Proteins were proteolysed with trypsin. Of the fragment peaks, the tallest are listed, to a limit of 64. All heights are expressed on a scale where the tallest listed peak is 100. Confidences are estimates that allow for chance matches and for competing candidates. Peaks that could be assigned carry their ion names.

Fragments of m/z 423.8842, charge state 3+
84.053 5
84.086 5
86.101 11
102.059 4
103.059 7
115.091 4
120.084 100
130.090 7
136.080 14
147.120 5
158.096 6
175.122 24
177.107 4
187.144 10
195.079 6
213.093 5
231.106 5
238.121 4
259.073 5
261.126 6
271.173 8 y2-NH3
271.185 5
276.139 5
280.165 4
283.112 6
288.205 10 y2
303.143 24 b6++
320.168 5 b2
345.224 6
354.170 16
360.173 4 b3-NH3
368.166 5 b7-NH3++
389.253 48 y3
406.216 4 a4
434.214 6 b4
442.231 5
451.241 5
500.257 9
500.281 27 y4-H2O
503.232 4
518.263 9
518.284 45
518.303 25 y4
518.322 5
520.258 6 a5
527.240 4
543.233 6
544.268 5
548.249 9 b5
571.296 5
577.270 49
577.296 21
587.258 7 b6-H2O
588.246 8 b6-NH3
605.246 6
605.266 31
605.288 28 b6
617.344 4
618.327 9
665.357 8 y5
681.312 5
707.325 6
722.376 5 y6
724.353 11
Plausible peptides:
1. YRGGNGFETLR (firm)
Modifications: none
Theoretical neutral mass: 1268.6262 Da
Precursor error: +3.6 ppm
Intensity explained: 31%
Backbone bonds with an ion: 7 of 10
Observed mass: 1268.631 Da
Order not shown by the fragments: Y1-R2, L10-R11